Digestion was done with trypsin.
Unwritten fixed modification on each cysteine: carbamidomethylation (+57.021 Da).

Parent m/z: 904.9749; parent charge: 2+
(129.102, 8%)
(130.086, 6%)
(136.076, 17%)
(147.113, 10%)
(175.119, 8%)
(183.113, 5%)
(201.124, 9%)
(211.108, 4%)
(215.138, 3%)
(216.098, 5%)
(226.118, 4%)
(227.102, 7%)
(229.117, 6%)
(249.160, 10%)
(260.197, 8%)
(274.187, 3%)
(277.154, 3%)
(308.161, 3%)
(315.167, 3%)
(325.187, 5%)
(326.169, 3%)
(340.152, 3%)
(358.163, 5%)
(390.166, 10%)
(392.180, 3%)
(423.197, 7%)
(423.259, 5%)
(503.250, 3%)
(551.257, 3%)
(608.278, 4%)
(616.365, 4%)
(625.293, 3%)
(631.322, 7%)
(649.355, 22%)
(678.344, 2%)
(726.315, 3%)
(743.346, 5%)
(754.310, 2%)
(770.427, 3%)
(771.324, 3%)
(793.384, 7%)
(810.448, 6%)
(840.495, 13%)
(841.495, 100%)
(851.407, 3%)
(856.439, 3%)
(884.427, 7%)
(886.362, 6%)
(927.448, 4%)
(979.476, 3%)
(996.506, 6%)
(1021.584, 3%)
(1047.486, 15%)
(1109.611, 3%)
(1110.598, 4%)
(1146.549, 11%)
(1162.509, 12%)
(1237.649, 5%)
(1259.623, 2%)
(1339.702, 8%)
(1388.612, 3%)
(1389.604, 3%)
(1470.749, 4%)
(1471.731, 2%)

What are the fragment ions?
129.102: y1-H2O, 130.086: y1-NH3, 147.113: y1, 201.124: a2, 211.108: b2-H2O, 229.117: b2, 260.197: y2, 340.152: b3-H2O, 358.163: b3, 616.365: y6, 810.448: y8, 979.476: y10-NH3, 996.506: y10, 1109.611: y11, 1237.649: y13

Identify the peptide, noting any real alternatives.
EVELTGALADGHGAEVLK
Match probability: 0.99
Probably mixed in: YLGEGNHIYDPEYLK/2 at m/z 905.94, with 277.154: b2, 423.259: y3, 649.355: y5, 884.427: b8, 927.448: y7, 1047.486: b9, 1162.509: b10, 1388.612: b12